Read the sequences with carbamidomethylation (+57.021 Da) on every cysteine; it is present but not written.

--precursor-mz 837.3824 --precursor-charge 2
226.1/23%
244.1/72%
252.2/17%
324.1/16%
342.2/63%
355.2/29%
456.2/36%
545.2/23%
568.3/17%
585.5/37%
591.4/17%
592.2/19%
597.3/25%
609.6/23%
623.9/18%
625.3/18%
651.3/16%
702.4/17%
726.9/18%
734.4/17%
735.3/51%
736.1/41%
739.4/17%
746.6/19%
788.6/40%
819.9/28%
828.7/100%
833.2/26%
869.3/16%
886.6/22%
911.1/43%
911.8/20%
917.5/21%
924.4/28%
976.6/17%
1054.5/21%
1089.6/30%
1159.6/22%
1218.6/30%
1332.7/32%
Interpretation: FGHNEGDEPAFTQPK [0.99]
Calculated monoisotopic mass: 1672.7481 Da | Precursor error: +1.3 ppm | Residues the ladder does not order: F1-G2, G6-D7, P9-A10, F11-Q13, P14-K15
Identified fragments:
  244.1 y2
  324.1 b3-H2O
  342.2 b3
  355.2 y3-NH3
  456.2 b4
  568.3 b5-NH3
  585.5 b5
  625.3 b6-NH3
  735.3 y13++
  739.4 b7-H2O
  788.6 y7
  828.7 precursor-H2O++
  869.3 b8-NH3
  917.5 y8
  1054.5 b10
  1089.6 y10
  1218.6 y11
  1332.7 y12

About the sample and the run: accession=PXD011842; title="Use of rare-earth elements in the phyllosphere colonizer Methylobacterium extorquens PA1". Taxonomy: Methylorubrum extorquens PA1. Recorded for this sample: strain: PA1; material: bacterial cells. The peptides result from digestion with trypsin. Acquisition details: instrument Orbitrap Fusion, fragmentation HCD. Fragment m/z values are accurate only to about 0.5.